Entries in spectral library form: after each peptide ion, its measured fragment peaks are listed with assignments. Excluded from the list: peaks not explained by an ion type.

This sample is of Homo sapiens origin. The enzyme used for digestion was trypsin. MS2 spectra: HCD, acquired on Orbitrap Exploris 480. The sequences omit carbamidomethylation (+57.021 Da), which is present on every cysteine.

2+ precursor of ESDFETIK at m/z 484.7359
BEGIN PEAKS
102.055 -> 247 = a1
120.081 -> 1000 = imm(F)
129.102 -> 349 = y1-H2O
130.086 -> 284 = y1-NH3
147.113 -> 676 = y1
189.087 -> 85 = a2
199.072 -> 185 = b2-H2O
260.198 -> 192 = y2
314.100 -> 100 = b3-H2O
361.245 -> 288 = y3
472.278 -> 153 = y4-H2O
490.289 -> 399 = y4
637.357 -> 360 = y5
752.384 -> 320 = y6
839.417 -> 173 = y7
END PEAKS
Reliability: 0.90